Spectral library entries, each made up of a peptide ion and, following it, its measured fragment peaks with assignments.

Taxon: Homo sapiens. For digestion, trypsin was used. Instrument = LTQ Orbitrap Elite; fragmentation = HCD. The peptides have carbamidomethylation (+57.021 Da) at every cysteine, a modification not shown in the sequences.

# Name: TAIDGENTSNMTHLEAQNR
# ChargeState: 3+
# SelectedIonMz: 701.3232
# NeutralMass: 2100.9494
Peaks
145.097=999 = a2
157.133=136
173.092=889 = b2
175.118=78 = y1
216.098=78 = internal NT
229.118=136 = internal ID
286.177=58 = b3
289.161=61 = y2
302.098=75 = internal DGE
417.219=95 = y3
434.229=115 = y7²⁺
488.257=391 = y4
517.189=77
607.287=75 = y10²⁺
617.300=480 = y5
650.806=248 = y11²⁺
692.818=57 = y12-NH3²⁺
730.383=472 = y6
741.320=60
749.344=79 = y13-H2O²⁺
749.838=162 = y13-NH3²⁺
758.351=261 = y13²⁺
822.871=76 = y14²⁺
842.376=86 = y15-H2O²⁺
842.872=163 = y15-NH3²⁺
843.388=113
851.382=444 = y15²⁺
867.443=517 = y7
891.378=101
899.896=148 = y16-H2O²⁺
900.391=337 = y16-NH3²⁺
908.899=588 = y16²⁺
909.888=156
956.924=104 = y17-NH3²⁺
965.440=137 = y17²⁺
968.490=512 = y8
1099.531=218 = y9
1213.569=232 = y10
1300.611=322 = y11
1401.660=77 = y12
Certainty: very strong, 99%

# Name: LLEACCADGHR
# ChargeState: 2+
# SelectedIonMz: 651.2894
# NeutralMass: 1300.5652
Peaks
129.103=33
133.043=118 = imm C(cam)
136.075=41
147.113=36
173.092=46
175.119=219 = y1
199.180=999 = a2
215.138=80 = internal LE-CO
227.175=573 = b2
232.075=36 = internal AC
243.134=124 = internal LE
312.175=33 = y2
314.172=65 = internal LEA
343.105=58 = internal EAC-H2O
356.218=161 = b3
358.149=34 = y6²⁺
361.117=35 = internal EAC
369.199=580 = y3
427.253=34 = b4
429.651=40 = y7-NH3²⁺
438.166=163 = y7²⁺
473.685=162 = y8²⁺
484.226=153 = y4
485.223=27
520.191=29
529.200=210 = y9-H2O²⁺
538.204=138 = y9²⁺
555.262=239 = y5
594.750=104 = y10²⁺
698.262=39 = y6-NH3
715.294=470 = y6
857.313=36 = y7-H2O
858.303=52 = y7-NH3
875.323=613 = y7
929.331=30 = y8-NH3
946.360=849 = y8
1057.391=152 = y9-H2O
1058.379=103 = y9-NH3
1075.403=906 = y9
1188.479=105 = y10
Certainty: very strong, 99%

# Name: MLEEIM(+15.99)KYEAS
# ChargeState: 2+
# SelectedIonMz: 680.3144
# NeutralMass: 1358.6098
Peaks
120.080=187
129.102=365
130.065=266
130.086=79
136.075=595 = imm Y
147.112=78
159.091=416
169.134=80
172.116=225
177.087=114 = y2
217.137=999 = a2
233.132=225 = internal IM(+15.99)-CO
243.134=85 = internal LE
245.132=286 = b2
259.091=64 = internal EE
260.141=62
261.127=139 = internal IM(+15.99)
276.137=109 = internal M(+15.99)K
293.113=78 = internal YE
354.163=63
372.177=109 = internal LEE
374.175=103 = b3
501.195=92
503.217=89 = b4
565.296=57
597.290=107 = y5
639.281=75
650.289=91
651.303=61
663.325=67
744.336=90
746.377=76
751.346=115
792.355=92
793.030=64
810.365=77
857.404=74 = y7
939.414=101
963.453=58
1054.499=59 = b8
Certainty: very strong, 99%